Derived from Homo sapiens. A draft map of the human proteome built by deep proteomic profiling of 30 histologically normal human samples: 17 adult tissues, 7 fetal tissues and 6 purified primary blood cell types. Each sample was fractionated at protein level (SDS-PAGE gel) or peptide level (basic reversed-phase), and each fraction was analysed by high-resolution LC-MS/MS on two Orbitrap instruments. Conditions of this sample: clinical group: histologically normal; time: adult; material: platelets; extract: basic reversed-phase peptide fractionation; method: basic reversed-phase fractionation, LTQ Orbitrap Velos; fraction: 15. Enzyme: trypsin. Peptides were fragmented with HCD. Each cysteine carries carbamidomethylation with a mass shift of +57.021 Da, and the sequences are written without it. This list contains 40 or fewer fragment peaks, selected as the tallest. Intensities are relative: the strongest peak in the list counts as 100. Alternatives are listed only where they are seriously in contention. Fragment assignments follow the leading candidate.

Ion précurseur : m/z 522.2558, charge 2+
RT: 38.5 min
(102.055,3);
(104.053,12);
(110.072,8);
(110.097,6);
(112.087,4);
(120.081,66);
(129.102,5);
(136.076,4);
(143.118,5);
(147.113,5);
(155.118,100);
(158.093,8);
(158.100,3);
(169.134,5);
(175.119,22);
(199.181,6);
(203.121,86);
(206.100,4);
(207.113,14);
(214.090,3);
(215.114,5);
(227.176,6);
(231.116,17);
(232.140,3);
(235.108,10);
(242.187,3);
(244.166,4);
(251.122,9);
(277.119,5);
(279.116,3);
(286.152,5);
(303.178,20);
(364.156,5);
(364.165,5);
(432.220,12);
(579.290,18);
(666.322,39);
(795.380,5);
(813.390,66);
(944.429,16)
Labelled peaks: imm. E (102.055), imm. M (104.053), imm. R-NH3 (112.087), imm. F (120.081), y1-NH3 (158.093), y1 (175.119), a2 (203.121), int FS-CO (207.113), y2-NH3 (215.114), b2 (231.116), y2 (232.140), int FS (235.108), int MF-CO (251.122), int FE (277.119), int MF (279.116), y3-NH3 (286.152), y3 (303.178), y4 (432.220), y5 (579.290), y6 (666.322), y7-H2O (795.380), y7 (813.390), y8 (944.429)
Shortlist: {"VMFSFEAGR": "very high, 99%"}
Chemical formula: C47H70N12O13S | Monoisotopic mass: 1042.4906 Da | Explained intensity: 72% | Cleavages seen: 8 of 8 | Source protein: Docking protein 1 (DOK1, Q99704) | Location: 214-222 | Species: Homo sapiens | Measured neutral mass: 1042.497 Da | Stretches of unproven order: none